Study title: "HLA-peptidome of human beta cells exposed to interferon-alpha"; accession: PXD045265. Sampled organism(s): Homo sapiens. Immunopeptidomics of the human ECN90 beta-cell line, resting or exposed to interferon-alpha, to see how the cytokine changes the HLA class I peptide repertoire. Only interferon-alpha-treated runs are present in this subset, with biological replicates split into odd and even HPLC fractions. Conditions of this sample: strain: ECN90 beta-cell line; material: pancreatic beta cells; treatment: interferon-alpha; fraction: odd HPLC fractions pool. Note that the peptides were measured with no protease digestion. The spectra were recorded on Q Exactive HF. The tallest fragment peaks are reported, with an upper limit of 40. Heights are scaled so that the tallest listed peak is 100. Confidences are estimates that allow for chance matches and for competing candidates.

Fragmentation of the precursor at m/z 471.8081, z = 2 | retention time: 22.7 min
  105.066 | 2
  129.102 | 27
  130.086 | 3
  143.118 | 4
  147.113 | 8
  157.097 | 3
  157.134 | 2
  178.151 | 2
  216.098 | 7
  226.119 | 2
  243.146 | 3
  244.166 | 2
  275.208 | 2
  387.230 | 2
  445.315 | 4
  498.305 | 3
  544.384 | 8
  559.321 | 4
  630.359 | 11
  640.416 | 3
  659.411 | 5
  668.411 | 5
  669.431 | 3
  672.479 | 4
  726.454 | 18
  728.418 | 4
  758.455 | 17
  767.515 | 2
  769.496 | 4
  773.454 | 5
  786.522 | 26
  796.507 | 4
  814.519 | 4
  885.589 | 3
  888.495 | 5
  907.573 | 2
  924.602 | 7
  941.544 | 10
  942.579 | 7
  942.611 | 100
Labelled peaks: a2 = 129.102, y1-17 = 130.086, y1 = 147.113, b2 = 157.097, a3 = 243.146, y2 = 275.208, y4 = 445.315, b5 = 498.305, y5 = 544.384, a7 = 640.416, b7 = 668.411, y6 = 672.479, y7-17 = 769.496, y7 = 786.522, b8 = 796.507, y8 = 885.589, p = 942.611
Top candidate: GVNKVGLKK
Posterior probability: 0.99
Alternative assignments: none
Modified residues: none
Calculated monoisotopic mass: 941.6022 Da
Precursor error: -0.6 ppm
Bonds covered: 7 of 8
Precursor neutral mass: 941.602 Da